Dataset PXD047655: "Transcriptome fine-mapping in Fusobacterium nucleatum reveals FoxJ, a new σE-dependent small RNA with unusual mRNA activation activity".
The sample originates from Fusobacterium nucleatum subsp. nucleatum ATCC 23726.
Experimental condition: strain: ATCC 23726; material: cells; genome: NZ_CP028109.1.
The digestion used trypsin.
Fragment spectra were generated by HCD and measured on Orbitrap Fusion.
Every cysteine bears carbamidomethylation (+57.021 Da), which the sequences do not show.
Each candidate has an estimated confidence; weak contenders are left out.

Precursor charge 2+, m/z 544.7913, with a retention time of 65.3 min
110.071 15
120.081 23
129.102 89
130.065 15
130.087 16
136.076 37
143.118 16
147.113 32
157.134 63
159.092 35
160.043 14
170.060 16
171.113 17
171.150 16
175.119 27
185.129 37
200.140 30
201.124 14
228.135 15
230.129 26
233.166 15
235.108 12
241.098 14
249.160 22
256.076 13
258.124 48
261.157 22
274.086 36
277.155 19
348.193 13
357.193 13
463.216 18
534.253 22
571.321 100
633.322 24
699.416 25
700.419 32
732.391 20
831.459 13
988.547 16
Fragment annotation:
147.113  y1+
261.157  y2+
463.216  y4+
534.253  y5+
633.322  y6+
732.391  y7+
831.459  y8+
258.124  b2+
357.193  b3+
129.102  y1-H2O+
130.087  y1-NH3+
230.129  a2+
159.092  W immonium
Peptide: WAVVVASDNK
Posterior probability: 99%
Competing matches: none
Modifications: none
Molecular formula: C49H77N13O15
Precursor mass error: +1.7 ppm
Matched intensity: 36%
Bonds covered: 7 of 9
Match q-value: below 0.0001
Protein match: Glutaconyl-CoA decarboxylase subunit alpha (gcdA, D5RC23)
Protein positions: 104-113
Taxon: Fusobacterium nucleatum